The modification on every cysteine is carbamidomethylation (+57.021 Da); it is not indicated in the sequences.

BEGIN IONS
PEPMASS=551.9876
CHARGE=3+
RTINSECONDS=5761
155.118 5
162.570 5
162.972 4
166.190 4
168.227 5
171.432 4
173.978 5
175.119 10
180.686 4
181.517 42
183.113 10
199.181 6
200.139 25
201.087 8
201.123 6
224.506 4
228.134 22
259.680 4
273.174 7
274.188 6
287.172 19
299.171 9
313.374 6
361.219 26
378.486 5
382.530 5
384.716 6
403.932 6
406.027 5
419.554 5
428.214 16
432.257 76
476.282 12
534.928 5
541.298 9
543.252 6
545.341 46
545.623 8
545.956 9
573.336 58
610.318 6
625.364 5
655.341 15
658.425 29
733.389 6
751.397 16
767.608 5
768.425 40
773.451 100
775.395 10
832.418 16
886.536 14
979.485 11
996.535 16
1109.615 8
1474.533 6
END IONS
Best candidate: NLAELNLLDLIASVR
Certainty: near certain
Next best: none
Mods: none; Elemental formula: C73H128N20O23; Bond coverage: 13 of 14; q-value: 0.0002; Protein match: EF-hand domain-containing protein (CHLRE_09g399215v5, A0A2K3DEV8); Precursor neutral mass: 1652.941 Da; Order not shown by the fragments: N1-L2
Fragment matches: 175.119 y1; 200.139 a2; 201.087 internal AE; 228.134 b2; 273.174 y5 2+; 274.188 y2; 299.171 b3; 361.219 y3; 428.214 b4; 432.257 y4; 541.298 b5; 545.341 y5; 655.341 b6; 658.425 y6; 751.397 b7-NH3; 768.425 b7; 773.451 y7; 886.536 y8; 996.535 b9; 1109.615 b10
Likely co-fragmented peptide: LHFFMVGFTPLTSR, charge 3, m/z 551.63; its peaks: 476.282 y4; 573.336 y5; 775.395 b6; 832.418 b7; 979.485 b8

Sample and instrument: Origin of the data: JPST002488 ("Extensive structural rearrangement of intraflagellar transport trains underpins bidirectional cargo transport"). Origin (species): Chlamydomonas reinhardtii. Digest: trypsin. Measurements were performed with Orbitrap Eclipse as the instrument.